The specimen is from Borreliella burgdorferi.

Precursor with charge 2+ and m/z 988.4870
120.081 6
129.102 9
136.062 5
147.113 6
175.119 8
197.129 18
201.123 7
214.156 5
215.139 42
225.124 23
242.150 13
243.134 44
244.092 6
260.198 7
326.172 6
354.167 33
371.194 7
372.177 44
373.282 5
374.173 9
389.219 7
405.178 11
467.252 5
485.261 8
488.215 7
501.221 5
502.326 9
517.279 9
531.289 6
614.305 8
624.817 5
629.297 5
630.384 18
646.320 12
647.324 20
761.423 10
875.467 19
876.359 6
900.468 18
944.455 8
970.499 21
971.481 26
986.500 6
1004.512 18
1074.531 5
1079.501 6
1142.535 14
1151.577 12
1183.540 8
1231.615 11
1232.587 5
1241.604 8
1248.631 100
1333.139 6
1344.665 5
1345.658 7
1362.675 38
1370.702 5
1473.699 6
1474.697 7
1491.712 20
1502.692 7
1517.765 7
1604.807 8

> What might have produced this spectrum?
EIELENPFENMGAQ(deam)LLK
Match probability: 0.99
Other possibilities: -

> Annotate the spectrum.
  1248.63 y11
  243.13 b2
  372.18 b3
  215.14 a2
  1362.68 y12
  354.17 b3-18
  225.12 b2-18
  1491.71 y13
  875.47 y8
  630.38 y6
  1004.51 y9
  1151.58 y10
  1231.62 y11-17
  761.42 y7
  374.17 int(PFE)
  502.33 y4
  129.10 y1-18
  485.26 b4
  614.31 b5
  1604.81 y14
  371.19 int(GAQ(deam)L)
  488.22 int(ENPF)
  1474.70 y13-18 iso1
  260.20 y2
  1345.66 y12-17
  147.11 y1
  244.09 int(EN)
  120.08 immonium F
  1473.70 y13-18
  986.50 y9-18
  1344.67 y12-18
  624.82 y11^2+
  373.28 y3
  467.25 b4-18

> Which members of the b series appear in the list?
b2, b3, b4 and b5.

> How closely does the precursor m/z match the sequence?
Using the theoretical m/z of 988.4877, one obtains an error of -0.7 ppm.

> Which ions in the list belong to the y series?
y1, y2, y3, y4, y6, y7, y8, y9, y10, y11, y12, y13 and y14.